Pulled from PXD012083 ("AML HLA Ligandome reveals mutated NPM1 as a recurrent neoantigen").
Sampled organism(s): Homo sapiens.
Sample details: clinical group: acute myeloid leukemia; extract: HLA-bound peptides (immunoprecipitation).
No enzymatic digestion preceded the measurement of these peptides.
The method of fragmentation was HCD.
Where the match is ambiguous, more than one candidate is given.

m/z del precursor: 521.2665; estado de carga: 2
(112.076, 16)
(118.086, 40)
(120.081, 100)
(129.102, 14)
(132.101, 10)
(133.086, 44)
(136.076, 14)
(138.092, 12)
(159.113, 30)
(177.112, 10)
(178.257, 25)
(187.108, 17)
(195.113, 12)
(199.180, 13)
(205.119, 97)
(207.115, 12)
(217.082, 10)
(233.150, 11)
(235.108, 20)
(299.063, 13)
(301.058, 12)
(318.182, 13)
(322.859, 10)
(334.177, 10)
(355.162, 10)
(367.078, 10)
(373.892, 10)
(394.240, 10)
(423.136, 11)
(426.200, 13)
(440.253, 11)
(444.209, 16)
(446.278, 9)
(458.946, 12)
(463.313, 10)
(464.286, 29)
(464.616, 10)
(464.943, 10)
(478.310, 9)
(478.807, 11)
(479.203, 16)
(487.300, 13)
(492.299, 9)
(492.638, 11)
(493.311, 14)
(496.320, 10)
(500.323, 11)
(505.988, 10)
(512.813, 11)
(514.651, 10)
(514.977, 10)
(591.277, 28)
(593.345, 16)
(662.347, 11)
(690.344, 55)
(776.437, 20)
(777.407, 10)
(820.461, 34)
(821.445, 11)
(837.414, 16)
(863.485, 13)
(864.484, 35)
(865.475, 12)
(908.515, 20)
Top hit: DEKAFVFSV 0.99
Formula: C49H72N10O15
Theoretical neutral mass: 1040.5179 Da
Mass error: +0.6 ppm
Cleavages seen: 5 of 8
From protein: UPF0547 protein C16orf87 (C16orf87, Q6PH81)
Protein positions: 130-138
Protein's organism: Homo sapiens
Assignments: y1 (118.086), imm(F) (120.081), y2-H2O (187.108), y2 (205.119), a2 (217.082), int AFV (318.182), y3-H2O (334.177), b3-H2O (355.162), b4-H2O (426.200), b4 (444.209), int KAFV (446.278), b5 (591.277), a6 (662.347), b6 (690.344), b7 (837.414)